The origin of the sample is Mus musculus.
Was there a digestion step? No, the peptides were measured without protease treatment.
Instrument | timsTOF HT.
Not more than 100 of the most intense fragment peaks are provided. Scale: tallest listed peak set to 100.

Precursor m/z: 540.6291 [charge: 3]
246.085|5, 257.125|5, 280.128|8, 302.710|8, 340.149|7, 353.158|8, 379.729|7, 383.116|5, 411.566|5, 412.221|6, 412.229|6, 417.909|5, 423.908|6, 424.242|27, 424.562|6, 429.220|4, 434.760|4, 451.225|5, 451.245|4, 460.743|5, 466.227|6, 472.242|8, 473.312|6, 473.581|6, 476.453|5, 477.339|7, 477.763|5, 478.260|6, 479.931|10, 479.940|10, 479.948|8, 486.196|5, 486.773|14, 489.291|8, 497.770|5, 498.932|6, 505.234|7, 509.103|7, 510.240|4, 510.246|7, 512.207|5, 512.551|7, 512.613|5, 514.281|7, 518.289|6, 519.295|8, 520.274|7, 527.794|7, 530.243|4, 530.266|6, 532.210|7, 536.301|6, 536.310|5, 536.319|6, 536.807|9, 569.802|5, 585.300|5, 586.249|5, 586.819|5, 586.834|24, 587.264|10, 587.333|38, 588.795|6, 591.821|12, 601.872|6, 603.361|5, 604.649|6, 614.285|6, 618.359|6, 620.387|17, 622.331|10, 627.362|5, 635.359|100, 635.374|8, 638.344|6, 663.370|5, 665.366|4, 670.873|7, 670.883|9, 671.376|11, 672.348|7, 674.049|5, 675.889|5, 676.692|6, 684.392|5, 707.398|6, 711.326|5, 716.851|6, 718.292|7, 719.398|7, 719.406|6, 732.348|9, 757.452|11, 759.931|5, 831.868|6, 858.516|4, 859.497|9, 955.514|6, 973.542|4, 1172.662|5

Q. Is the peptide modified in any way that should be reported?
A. Yes. Present: cyclisation to pyroglutamate on the N-terminus.

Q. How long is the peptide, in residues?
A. 15 residues in total.

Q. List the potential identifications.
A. (pyro)-QAPAPTVNTHFGKLR, probability 0.99

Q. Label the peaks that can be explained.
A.
mz,ion
280.13,b3
353.16,int. NTH
412.22,int. PTVN
473.31,y4
477.76,y8-H2O(2+)
478.26,y8-NH3(2+)
479.94,y13(3+)
486.77,y8(2+)
527.79,y9-NH3(2+)
536.31,y9(2+)
586.83,y10(2+)
603.36,y5-NH3
620.39,y5
635.36,y11(2+)
670.87,y12(2+)
671.38,y12(2+) M+1
719.40,y13(2+)
757.45,y6
955.51,y8-NH3
1172.66,y10